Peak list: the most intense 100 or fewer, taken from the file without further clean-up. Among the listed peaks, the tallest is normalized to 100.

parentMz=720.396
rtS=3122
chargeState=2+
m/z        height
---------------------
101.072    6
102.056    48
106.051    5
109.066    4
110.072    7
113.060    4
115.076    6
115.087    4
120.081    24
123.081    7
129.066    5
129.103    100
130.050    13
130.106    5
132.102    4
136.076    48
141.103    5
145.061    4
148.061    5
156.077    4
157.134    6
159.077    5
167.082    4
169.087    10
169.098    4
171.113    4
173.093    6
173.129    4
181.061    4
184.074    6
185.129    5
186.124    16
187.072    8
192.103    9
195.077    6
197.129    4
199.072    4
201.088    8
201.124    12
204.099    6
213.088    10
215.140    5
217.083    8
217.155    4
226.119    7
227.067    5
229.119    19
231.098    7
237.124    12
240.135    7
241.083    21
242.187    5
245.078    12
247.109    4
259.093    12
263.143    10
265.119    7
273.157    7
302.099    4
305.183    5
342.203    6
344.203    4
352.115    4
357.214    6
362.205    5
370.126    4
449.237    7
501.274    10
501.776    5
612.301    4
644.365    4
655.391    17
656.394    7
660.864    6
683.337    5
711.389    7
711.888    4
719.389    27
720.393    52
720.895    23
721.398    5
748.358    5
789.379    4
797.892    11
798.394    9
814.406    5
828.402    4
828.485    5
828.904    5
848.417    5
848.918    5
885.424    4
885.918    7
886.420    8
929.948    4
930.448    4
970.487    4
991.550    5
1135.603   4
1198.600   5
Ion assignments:
y3+ 305.18
y4+ 362.21
y5+ 449.24
y6+ 612.30
y7+ 683.34
y10+ 970.49
y12+ 1198.60
b2+ 242.19
b3+ 357.21
b6+ 644.37
b8+ 828.49
b9+ 991.55
b11+ 1135.60
b13++ 660.86
y1-H2O+ 102.06
y2-H2O+ 159.08
parent-H2O++ 711.39
parent++ 720.39
internal SGK 273.16
internal LDL 342.20
Y immonium 136.08
parent-H2O++ isotope 711.89
parent++ isotope 720.90
parent++ 2nd isotope 721.40
Ranked matches: {"KLDLSSLAYSGKGT": "confident"}
Mods: none
Elemental formula: C63H106N16O22
Calculated mass: 1438.7668 Da
Explained intensity: 30%
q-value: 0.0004
Residues whose order the peaks leave open: K1-L2, K12-G13

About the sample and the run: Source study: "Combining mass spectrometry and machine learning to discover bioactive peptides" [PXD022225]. The sample comes from Mus musculus. Recorded for this sample: material: brain; strain: C57BL/KS; genotype: Lepr db/+; health: lean control; time: age 15 weeks. The samples were not digested with a protease. The technique used to fragment the peptides was HCD.